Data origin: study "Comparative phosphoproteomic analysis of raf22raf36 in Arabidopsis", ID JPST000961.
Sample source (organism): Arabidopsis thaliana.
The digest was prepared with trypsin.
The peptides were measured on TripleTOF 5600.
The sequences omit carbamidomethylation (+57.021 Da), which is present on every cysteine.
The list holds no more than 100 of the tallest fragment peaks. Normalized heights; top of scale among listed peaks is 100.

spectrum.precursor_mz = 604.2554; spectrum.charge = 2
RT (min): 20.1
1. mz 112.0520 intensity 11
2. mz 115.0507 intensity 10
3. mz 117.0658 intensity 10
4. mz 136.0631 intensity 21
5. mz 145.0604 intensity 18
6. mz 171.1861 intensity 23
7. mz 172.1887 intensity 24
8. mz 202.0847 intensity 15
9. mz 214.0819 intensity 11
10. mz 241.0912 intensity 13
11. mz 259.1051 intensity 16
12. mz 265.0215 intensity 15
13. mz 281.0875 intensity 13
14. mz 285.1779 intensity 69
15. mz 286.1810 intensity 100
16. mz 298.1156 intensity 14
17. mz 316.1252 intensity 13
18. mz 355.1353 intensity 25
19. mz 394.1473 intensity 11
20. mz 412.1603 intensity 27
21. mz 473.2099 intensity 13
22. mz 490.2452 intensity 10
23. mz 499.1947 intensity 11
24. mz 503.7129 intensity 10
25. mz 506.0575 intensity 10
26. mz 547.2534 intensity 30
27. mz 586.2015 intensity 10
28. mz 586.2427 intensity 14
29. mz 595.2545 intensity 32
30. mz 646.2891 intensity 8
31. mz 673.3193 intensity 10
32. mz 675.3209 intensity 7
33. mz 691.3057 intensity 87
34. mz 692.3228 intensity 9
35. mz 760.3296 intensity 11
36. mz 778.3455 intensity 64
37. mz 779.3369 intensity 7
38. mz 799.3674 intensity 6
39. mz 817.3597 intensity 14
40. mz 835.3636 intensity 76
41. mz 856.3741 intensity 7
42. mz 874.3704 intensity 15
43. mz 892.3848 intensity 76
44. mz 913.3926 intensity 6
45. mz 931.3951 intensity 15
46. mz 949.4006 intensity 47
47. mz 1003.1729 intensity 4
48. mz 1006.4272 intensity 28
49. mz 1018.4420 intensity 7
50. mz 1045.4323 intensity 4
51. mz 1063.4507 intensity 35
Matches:
1) GGSGGGGGGSSGGRGSG: very strong, 99%
Monoisotopic mass: 1206.4974 Da; Explained intensity: 50%; Bond coverage: 8 of 16; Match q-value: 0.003; Residues whose order the peaks leave open: G8-S11, G12-G15, S16-G17
Annotated peaks:
ion	m/z
b2+	115.0507
y2-H2O+	145.0604
b3+	202.0847
b4-H2O+	241.0912
b4+	259.1051
b5-H2O+	298.1156
b5+	316.1252
b6-H2O+	355.1353
b7-H2O+	412.1603
y6-NH3+	473.2099
y6+	490.2452
y14++	503.7129
parent-H2O++	595.2545
y8-H2O+	646.2891
y10-H2O+	760.3296
y10+	778.3455
y11-H2O+	817.3597
y11+	835.3636
y12-H2O+	874.3704
y12+	892.3848
y13-H2O+	931.3951
y13+	949.4006
y14+	1006.4272
b15+	1045.4323